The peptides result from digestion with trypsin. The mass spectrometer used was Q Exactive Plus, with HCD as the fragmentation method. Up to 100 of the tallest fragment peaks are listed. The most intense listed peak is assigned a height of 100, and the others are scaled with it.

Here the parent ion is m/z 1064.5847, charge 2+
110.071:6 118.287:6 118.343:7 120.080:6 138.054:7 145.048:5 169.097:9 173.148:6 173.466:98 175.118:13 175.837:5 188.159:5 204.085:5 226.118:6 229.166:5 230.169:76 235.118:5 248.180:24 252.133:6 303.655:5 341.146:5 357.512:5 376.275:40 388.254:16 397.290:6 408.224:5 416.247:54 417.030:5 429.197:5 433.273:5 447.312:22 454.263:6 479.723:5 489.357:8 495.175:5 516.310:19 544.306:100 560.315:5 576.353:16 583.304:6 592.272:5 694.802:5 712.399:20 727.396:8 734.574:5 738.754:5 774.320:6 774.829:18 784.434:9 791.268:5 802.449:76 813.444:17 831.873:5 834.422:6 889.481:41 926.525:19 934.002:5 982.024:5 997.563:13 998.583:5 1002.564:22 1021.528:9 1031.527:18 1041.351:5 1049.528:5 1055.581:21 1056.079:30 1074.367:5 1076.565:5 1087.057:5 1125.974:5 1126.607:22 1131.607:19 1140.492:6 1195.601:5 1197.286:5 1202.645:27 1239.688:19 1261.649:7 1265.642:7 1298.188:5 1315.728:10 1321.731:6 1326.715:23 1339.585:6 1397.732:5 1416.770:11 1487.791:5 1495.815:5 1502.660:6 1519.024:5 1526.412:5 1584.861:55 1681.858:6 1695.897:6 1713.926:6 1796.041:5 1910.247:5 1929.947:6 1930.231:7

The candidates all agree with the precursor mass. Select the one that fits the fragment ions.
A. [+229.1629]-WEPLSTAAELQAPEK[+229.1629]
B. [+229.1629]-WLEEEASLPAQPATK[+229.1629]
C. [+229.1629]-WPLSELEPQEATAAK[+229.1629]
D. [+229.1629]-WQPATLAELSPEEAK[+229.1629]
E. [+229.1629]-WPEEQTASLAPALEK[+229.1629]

The peptide is [+229.1629]-WQPATLAELSPEEAK[+229.1629] (D). b and y ions matched: 2 for A, 2 for B, 4 for C, 21 for D and 2 for E.

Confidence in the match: 99%
What each peak is: PA internal = 169.10 | QP internal = 226.12 | intact tag = 230.17 | y1 = 376.28 | a1 = 388.25 | b1 = 416.25 | y2 = 447.31 | PATLA internal = 454.26 | a2 = 516.31 | b2 = 544.31 | y3 = 576.35 | PATLAE internal = 583.30 | b4 = 712.40 | y5-H2O = 784.43 | y5 = 802.45 | b5 = 813.44 | y6 = 889.48 | b6 = 926.53 | b7 = 997.56 | y7 = 1002.56 | precursor-H2O²⁺ = 1055.58 | precursor-NH3²⁺ = 1056.08 | b8 = 1126.61 | y8 = 1131.61 | y9 = 1202.65 | b9 = 1239.69 | y10 = 1315.73 | b10 = 1326.72 | y11 = 1416.77 | y13 = 1584.86 | b13 = 1681.86 | y14-NH3 = 1695.90